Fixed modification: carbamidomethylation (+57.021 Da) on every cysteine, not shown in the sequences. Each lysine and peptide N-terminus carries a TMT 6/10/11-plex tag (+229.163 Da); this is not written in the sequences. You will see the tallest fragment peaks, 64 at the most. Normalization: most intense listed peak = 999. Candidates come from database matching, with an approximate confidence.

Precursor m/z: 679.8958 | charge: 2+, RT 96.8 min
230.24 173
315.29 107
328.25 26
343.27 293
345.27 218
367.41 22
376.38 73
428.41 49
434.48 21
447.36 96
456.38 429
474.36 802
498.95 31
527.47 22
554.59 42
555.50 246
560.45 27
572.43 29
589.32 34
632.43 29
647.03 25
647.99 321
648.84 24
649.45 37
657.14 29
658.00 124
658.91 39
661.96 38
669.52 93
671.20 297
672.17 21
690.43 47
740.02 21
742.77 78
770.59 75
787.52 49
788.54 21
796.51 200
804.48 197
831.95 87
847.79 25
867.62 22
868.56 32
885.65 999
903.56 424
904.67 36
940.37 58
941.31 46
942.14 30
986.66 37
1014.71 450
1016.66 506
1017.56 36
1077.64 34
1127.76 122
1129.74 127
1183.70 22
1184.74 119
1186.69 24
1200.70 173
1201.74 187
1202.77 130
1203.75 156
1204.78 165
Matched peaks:
ion	m/z
y3 +LGR	345.27
y4 +E	474.36
y5 +D	589.32
y6 +T	690.43
y7 +N	804.48
y8 +V	903.56
y9 +I	1016.66
b1 +L	343.27
b2 +I	456.38
b3 +V	555.50
b4 +N	669.52
b5 +T	770.59
b6 +D	885.65
b7 +E	1014.71
b8 +L	1127.76
b9 +G	1184.74
y3-NH3	328.25
y5-NH3	572.43
y7-NH3	787.52
b6-H2O	867.62
b6-NH3	868.56
a1	315.29
a2	428.41
a3	527.47
a7	986.66
precursor-H2O++	671.20
y7-NH3 M+1	788.54
y8 M+1	904.67
y9 M+1	1017.56
Proposed peptide: LIVNTDELGR (0.99)
Modified residues: only the fixed ones | Calculated monoisotopic mass: 1357.7768 Da | Mass error: +0.2 ppm | Intensity explained: 68% | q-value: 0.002 | Protein's organism: Homo sapiens | Observed mass: 1357.777 Da | Specificity: one end was not made by the enzyme | Residues the ladder does not order: none

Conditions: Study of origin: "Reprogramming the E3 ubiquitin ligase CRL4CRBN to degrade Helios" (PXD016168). The sample derives from Homo sapiens. The sample: run type: fraction series; strain: Jurkat; material: cells; health: T-cell acute lymphoblastic leukemia cell line; time: 4 hours; tmt channels: vehicle (DMSO) x3, ALV1 1 µM, ALV2 1 µM; fraction: 12. Digestion protease: trypsin. Acquisition: CID on Orbitrap Fusion Lumos. Fragments were measured at unit resolution, so match them within 0.5 m/z.